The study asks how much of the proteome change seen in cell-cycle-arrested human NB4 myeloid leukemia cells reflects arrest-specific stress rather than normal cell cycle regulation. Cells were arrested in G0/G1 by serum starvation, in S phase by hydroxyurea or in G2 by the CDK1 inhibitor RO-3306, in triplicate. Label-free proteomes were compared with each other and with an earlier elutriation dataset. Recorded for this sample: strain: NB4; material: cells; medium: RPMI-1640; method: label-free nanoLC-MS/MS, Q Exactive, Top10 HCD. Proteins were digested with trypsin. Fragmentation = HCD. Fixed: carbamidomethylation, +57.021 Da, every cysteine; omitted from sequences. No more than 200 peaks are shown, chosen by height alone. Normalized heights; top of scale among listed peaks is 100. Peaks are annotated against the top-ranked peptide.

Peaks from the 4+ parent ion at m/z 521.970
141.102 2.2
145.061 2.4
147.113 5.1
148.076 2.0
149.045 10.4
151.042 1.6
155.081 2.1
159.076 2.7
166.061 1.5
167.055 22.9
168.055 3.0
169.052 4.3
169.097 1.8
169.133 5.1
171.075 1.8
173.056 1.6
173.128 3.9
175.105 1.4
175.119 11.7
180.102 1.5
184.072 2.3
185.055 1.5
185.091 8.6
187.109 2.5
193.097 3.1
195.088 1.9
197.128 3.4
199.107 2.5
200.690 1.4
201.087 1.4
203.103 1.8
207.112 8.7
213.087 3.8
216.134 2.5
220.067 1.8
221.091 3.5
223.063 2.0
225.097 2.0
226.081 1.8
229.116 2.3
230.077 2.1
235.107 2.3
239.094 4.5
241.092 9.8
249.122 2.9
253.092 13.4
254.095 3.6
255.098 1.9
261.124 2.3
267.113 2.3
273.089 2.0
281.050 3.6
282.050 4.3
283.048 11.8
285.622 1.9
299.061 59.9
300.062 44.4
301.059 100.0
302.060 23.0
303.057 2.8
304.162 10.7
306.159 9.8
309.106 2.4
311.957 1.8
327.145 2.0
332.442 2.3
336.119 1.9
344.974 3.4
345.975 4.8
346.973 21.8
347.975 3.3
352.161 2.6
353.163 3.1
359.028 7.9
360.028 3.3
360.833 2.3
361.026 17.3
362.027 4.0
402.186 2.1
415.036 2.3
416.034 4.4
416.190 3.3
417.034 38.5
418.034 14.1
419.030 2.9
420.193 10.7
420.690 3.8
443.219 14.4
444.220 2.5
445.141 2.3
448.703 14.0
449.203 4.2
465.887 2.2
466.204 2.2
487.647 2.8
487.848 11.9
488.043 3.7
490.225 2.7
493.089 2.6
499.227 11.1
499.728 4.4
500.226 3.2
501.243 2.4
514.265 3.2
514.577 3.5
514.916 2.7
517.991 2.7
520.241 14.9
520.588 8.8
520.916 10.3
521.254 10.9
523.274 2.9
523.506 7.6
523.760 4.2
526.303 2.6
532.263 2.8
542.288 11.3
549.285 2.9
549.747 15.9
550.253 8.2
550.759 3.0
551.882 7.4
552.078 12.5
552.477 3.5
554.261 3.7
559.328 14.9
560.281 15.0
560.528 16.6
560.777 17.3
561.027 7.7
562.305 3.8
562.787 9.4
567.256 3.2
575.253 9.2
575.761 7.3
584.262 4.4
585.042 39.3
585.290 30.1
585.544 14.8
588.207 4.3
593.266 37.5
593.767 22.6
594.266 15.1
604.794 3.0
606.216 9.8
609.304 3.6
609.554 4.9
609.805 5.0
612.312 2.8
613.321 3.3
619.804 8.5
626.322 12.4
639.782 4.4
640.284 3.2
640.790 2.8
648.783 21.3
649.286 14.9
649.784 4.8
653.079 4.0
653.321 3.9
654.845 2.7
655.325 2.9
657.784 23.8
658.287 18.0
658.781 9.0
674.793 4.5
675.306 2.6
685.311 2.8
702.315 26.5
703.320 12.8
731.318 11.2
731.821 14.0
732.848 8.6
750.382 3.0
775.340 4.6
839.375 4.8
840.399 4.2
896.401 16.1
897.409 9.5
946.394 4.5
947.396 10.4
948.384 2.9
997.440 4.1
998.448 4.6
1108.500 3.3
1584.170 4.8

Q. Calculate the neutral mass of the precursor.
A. The m/z less the proton mass (1.00728), all multiplied by 4, is 2083.851 Da.

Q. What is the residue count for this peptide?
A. 19 residues.

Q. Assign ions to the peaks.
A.
- 593.27: y(10)(2+)
- 702.32: y(5)
- 657.78: y(11)(2+)
- 593.77: y(10)(2+)+i
- 648.78: y(11)-H2O(2+)
- 658.29: y(11)(2+)+i
- 896.40: y(7)
- 549.75: y(9)(2+)
- 594.27: y(10)(2+)+2i
- 649.29: y(11)-H2O(2+)+i
- 443.22: y(3)
- 731.82: y(12)(2+)+i
- 448.70: y(7)(2+)
- 703.32: y(5)+i
- 175.12: y(1)
- 542.29: y(4)
- 731.32: y(12)(2+)
- 499.23: y(8)(2+)
- 420.19: y(6)(2+)
- 306.16: y(2)
- 606.22: b(7)-H2O
- 897.41: y(7)+i
- 550.25: y(9)(2+)+i
- 839.38: y(6)
- 649.78: y(11)-H2O(2+)+2i
- 998.45: y(8)+i
- 584.26: y(10)-H2O(2+)
- 499.73: y(8)(2+)+i
- 449.20: y(7)(2+)+i
- 997.44: y(8)
- 420.69: y(6)(2+)+i
- 221.09: b(2)
- 500.23: y(8)(2+)+2i
- 193.10: a(2)
- 550.76: y(9)(2+)+2i
- 490.23: y(8)-H2O(2+)
- 444.22: y(3)+i
- 230.08: int(GDG)
- 336.12: b(3)

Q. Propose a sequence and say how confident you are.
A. {"YGDGGSSFQ[+0.9840]STTGHCVHMR": "99%"}

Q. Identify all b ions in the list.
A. b2 and b3.